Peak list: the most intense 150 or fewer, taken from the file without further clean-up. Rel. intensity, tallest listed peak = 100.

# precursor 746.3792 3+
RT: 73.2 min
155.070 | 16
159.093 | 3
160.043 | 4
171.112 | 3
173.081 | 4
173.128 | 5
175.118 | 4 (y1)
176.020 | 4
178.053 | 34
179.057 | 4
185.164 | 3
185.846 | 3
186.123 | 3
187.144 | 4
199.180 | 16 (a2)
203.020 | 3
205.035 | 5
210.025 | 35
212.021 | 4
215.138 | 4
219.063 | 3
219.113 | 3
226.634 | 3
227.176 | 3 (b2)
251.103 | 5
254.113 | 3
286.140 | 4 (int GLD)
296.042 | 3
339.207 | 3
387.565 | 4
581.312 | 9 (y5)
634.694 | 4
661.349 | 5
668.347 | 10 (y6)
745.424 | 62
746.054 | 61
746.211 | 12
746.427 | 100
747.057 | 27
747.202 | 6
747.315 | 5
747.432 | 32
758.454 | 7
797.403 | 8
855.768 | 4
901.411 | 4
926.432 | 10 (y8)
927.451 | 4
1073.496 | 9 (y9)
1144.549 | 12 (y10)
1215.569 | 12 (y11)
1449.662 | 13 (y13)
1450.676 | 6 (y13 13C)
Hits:
- LIGLDYLSFAAFEESPATHR, confident
Modifications: none
Theoretical neutral mass: 2236.1164 Da
Explained intensity: 17%
Bond coverage: 9 of 19
Order not fixed by the main ion series: G3-L7, S8-F9, P16-H19

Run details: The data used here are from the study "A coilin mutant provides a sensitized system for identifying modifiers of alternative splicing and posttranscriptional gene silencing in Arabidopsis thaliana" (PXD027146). The biological material was derived from Arabidopsis thaliana. Immunoprecipitation-mass spectrometry was used to find proteins that interact with coilin in Arabidopsis. Transgenic seedlings expressing epitope-tagged coilin (coilin-FLAG, FLAG-coilin or coilin-mRed) were used as bait, with anti-FLAG or RFP-trap pull-downs. Experimental condition: strain: Col-0; material: seedlings; time: 2 weeks old. The enzyme used for digestion was trypsin. Which instrument and fragmentation? Q Exactive and HCD.